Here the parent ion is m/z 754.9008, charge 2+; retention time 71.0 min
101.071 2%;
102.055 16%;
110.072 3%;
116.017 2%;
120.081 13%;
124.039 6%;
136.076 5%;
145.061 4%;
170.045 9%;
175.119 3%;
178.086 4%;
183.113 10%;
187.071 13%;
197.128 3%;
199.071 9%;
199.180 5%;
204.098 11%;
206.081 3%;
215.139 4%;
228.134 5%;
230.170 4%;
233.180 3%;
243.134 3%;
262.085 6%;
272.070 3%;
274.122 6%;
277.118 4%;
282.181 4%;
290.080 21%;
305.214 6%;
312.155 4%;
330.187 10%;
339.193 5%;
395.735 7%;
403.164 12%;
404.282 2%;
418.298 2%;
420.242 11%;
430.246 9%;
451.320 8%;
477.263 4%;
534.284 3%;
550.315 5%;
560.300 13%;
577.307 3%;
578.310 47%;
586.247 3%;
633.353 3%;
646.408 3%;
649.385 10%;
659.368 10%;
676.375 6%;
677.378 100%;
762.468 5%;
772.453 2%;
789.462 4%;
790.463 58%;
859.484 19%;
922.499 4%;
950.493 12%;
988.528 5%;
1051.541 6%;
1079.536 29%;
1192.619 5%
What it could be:
#1 (tmtpro)-DGTVLC(cam)ELINA, almost certain, 99%
PTMs: a TMTpro tag on the N-terminus and carbamidomethylation on C6
Calculated mass: 1507.7877 Da
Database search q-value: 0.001
From protein: Transgelin-2 (TAGLN2, P37802)
Protein positions: 58-68
Species: Homo sapiens
Neutral mass: 1507.787 Da
Fragment annotation:
102.055 → imm(E)
187.071 → y2-NH3
204.098 → y2
215.139 → internal-EL-CO
228.134 → internal-IN
243.134 → internal-EL
262.085 → internal-C(cam)E-CO
272.070 → internal-C(cam)E-H2O
274.122 → internal-LC(cam)
290.080 → internal-C(cam)E
305.214 → whole tag
403.164 → internal-LC(cam)E
420.242 → b1
477.263 → b2
550.315 → a3
560.300 → b3-H2O
578.310 → b3
649.385 → a4
659.368 → b4-H2O
677.378 → b4
762.468 → a5
772.453 → b5-H2O
790.463 → b5
922.499 → a6
950.493 → b6
1051.541 → a7
1079.536 → b7
1192.619 → b8

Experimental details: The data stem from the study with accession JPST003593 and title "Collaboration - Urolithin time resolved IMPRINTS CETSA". Sample species: Homo sapiens. Conditions of this sample: strain: HEK293; material: cells; fraction: 8. The protein sample was treated with trypsin for digestion. Fragment spectra were generated by HCD and measured on Q Exactive.